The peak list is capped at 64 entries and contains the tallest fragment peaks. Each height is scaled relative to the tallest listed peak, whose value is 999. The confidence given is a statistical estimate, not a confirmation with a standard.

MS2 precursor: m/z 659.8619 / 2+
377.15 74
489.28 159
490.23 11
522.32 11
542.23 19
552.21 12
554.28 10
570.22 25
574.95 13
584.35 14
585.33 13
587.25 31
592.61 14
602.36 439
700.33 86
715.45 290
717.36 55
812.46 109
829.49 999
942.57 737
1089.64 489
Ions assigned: 489.28 is y4; 602.36 is y5 +L; 715.45 is y6 +I; 829.49 is y7 +N; 942.57 is y8 +L; 1089.64 is y9 +F; 377.15 is b3 +NDF; 490.23 is b4 +L; 717.36 is b6 +NI; 584.35 is y5-H2O; 585.33 is y5-NH3; 812.46 is y7-NH3; 587.25 is b5-NH3; 700.33 is b6-NH3
Candidates:
* NDFLNILSQVR, near certain, 99%
PTMs: none
Calculated monoisotopic mass: 1317.7041 Da
Precursor mass error: +3.9 ppm
Intensity explained: 97%
Protein match: Chaperone protein ClpB (clpB, Q187Y8)
Position in protein: 139-149
Protein's organism: Clostridioides difficile
Measured neutral mass: 1317.709 Da
Residues whose order the peaks leave open: N1-D2, S8-R11

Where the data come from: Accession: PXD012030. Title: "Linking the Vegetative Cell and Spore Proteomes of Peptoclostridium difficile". Taxon: Clostridioides difficile 630. Protein digestion was performed with trypsin.